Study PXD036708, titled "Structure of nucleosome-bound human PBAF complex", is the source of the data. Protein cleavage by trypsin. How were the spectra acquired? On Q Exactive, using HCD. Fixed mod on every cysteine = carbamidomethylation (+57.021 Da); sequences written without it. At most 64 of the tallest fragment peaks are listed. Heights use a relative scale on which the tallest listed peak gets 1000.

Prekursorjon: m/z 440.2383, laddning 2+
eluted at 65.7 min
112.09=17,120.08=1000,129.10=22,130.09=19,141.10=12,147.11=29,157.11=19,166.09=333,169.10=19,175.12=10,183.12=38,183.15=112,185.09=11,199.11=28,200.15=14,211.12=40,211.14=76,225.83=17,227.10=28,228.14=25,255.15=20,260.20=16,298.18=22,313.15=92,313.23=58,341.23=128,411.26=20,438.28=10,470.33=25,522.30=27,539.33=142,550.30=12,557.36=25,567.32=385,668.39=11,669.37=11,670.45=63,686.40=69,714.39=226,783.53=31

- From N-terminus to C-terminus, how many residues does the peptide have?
  7 residues in total.

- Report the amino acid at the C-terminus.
  It is phenylalanine (F).

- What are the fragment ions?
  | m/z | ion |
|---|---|
| 112.09 | imm. R-NH3 |
| 120.08 | imm. F |
| 166.09 | y1 |
| 183.15 | int. LP-CO |
| 199.11 | int. PE-CO |
| 200.15 | a2 |
| 211.12 | b2-NH3 |
| 211.14 | int. LP |
| 227.10 | int. PE |
| 228.14 | b2 |
| 313.15 | y2 |
| 313.23 | a3 |
| 341.23 | b3 |
| 438.28 | b4 |
| 539.33 | a5 |
| 550.30 | b5-NH3 |
| 567.32 | b5 |
| 686.40 | a6 |
| 714.39 | b6 |

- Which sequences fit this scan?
  * RALPEFF [95%]

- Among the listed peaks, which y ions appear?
  y1 and y2.

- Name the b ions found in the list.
  b2, b3, b4, b5 and b6.

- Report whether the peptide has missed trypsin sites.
  1 (after R1).